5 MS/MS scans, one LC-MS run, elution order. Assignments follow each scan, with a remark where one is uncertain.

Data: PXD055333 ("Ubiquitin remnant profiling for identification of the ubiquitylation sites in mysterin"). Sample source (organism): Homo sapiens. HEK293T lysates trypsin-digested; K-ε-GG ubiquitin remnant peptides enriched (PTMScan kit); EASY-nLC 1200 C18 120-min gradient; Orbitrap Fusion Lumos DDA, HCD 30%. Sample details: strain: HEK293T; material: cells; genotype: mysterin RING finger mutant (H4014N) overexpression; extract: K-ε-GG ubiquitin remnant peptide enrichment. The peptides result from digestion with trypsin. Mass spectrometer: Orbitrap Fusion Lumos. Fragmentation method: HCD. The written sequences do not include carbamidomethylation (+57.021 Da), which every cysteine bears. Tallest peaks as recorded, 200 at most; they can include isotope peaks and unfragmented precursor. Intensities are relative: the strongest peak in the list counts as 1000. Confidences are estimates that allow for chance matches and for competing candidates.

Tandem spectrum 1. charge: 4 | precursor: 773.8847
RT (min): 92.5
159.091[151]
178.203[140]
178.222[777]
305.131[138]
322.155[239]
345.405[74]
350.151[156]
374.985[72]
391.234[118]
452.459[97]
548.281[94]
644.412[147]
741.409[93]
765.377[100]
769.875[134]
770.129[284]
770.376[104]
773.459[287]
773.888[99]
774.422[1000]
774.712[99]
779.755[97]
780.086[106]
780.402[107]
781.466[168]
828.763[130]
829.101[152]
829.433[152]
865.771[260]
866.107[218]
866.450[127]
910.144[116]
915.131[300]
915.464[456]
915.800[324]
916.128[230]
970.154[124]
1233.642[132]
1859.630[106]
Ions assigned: 159.091 (immonium W), 322.155 (a2), 350.151 (b2), 391.234 (y7(2+)), 644.412 (y6), 741.409 (y18(3+)), 773.888 (precursor(4+)), 779.755 (y19(3+)), 780.086 (y19(3+)+i), 781.466 (y7), 828.763 (y20(3+)), 829.101 (y20(3+)+i), 829.433 (y20(3+)+2i), 915.131 (y22(3+)), 915.464 (y22(3+)+i), 915.800 (y22(3+)+2i), 916.128 (y22(3+)+3i), 1233.642 (y20-18(2+))
Putative peptide: WYMQFDDDEK[GG]QKLIEEVHAVVTVR
Probability correct: 45%
Lower-ranked matches: WYMQFDDDEKQK[GG]LIEEVHAVVTVR (45%)
The doubt is over which residue is modified.
Protein: AP-2 complex subunit sigma (AP2S1, P53680)

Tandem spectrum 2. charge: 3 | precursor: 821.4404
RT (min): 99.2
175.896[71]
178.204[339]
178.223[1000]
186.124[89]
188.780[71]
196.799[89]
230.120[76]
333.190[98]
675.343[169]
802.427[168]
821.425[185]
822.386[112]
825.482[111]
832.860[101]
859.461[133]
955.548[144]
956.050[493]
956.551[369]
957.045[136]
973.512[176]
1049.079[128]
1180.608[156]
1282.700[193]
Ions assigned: 333.190 (y3), 675.343 (y6), 802.427 (b13(2+)), 859.461 (y8), 973.512 (y9), 1180.608 (b9), 1282.700 (y12)
Putative peptide: YITK[GG]GNLFEPVINALLDNGTR
Probability correct: 90%
Mods: a diglycine remnant of ubiquitin on K4; Intensity explained: 24%; Bonds covered: 5 of 20; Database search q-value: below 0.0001; Protein: Serine/threonine-protein phosphatase 4 regulatory subunit 3B (PPP4R3B, Q5MIZ7); Residues whose order the peaks leave open: Y1-E9, P10-I12, A14-L15, L16-N18, G19-R21

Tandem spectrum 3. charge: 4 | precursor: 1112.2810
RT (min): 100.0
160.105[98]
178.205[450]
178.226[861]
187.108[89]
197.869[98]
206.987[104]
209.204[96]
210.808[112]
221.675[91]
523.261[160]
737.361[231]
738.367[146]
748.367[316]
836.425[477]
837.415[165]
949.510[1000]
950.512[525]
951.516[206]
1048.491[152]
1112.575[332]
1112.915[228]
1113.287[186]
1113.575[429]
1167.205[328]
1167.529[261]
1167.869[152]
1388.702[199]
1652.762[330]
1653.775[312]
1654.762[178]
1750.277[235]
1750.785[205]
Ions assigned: 523.261 (b5), 737.361 (b7), 738.367 (b7+i), 748.367 (y7), 836.425 (b8), 949.510 (b9), 950.512 (b9+i), 951.516 (b9+2i), 1652.762 (y15), 1653.775 (y15+i)
Putative peptide: HSNALVDVLPPEADSSIMMLTSDQK[GG]PDVMYADIGGMDIQK
Probability correct: 60%
Lower-ranked matches: other (40%)

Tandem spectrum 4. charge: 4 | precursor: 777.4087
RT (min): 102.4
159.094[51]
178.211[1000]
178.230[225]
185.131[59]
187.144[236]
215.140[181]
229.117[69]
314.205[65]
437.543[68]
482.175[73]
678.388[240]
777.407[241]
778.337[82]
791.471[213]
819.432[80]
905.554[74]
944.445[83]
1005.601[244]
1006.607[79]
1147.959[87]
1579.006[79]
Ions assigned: 187.144 (a2), 215.140 (b2), 314.205 (b3), 678.388 (y6), 777.407 (precursor(4+)), 791.471 (y7), 1005.601 (y9), 1006.607 (y9+i)
Putative peptide: TLVDIAK[GG]SQDAEVGDGTTSVTLLAAEFLK
Probability correct: 60%
Lower-ranked matches: other (40%)

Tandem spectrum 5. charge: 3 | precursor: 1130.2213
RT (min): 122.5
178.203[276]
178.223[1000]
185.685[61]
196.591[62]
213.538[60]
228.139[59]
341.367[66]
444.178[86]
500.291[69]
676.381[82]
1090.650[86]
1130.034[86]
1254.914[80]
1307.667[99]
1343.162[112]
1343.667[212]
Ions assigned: 676.381 (y5), 1090.650 (y9), 1307.667 (y21(2+)), 1343.162 (y22(2+)), 1343.667 (y22(2+)+i)
Putative peptide: AAFDDAIAELDTLSEESYK[GG]DSTLIM[Oxidation]QLLR
Probability correct: 60%
Lower-ranked matches: other (40%)